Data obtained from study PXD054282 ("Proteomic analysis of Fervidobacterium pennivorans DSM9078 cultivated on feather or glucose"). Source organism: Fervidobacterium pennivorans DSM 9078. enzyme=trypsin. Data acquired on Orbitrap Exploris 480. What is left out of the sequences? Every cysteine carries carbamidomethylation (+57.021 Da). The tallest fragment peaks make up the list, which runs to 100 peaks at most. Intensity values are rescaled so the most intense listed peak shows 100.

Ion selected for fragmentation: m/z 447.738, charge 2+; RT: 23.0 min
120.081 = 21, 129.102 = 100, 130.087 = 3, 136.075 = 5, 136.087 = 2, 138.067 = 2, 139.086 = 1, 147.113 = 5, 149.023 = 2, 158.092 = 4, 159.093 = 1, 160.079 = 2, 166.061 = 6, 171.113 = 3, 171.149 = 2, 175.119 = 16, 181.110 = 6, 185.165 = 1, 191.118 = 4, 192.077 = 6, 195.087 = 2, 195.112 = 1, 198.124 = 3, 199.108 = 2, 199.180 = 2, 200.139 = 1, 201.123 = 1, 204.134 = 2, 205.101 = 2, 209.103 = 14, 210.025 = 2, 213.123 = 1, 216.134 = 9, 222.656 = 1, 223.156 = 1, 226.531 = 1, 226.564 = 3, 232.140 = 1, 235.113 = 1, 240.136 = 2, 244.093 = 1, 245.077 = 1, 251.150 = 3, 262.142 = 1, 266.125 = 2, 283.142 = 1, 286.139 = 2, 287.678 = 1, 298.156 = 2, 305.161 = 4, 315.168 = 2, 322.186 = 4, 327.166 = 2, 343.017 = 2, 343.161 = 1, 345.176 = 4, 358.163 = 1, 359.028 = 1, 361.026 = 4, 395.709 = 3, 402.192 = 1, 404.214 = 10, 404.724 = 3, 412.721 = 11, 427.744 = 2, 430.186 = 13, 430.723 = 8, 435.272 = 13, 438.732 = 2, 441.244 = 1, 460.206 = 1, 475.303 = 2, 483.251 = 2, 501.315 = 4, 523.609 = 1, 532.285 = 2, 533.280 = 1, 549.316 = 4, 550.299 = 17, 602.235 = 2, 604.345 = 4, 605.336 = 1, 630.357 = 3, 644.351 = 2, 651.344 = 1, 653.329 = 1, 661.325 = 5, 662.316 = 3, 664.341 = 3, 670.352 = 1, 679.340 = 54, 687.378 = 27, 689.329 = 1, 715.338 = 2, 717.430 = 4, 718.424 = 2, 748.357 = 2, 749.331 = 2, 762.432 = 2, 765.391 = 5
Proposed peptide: SKEDIFR 0.99
PTMs: none
Formula: C39H63N11O13
Calculated monoisotopic mass: 893.4607 Da
Matched intensity: 33%
Bond coverage: 5 of 6
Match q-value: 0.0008
From protein: DNA 3'-5' helicase (Ferpe_1733, H9UE43)
Taxon: Fervidobacterium pennivorans
Precursor neutral mass: 893.461 Da
Order not fixed by the main ion series: S1-K2
Marked peaks:
120.081,Imm-F
158.092,y1-17
175.119,y1
198.124,b2-18
199.108,b2-17
216.134,b2
305.161,y2-17
322.186,y2
327.166,b3-18
345.176,b3
358.163,int. EDI
395.709,y6-17(2+)
435.272,y3
438.732,prec-18(2+)
460.206,b4
532.285,y4-18
550.299,y4
661.325,y5-18
662.316,y5-17
679.340,y5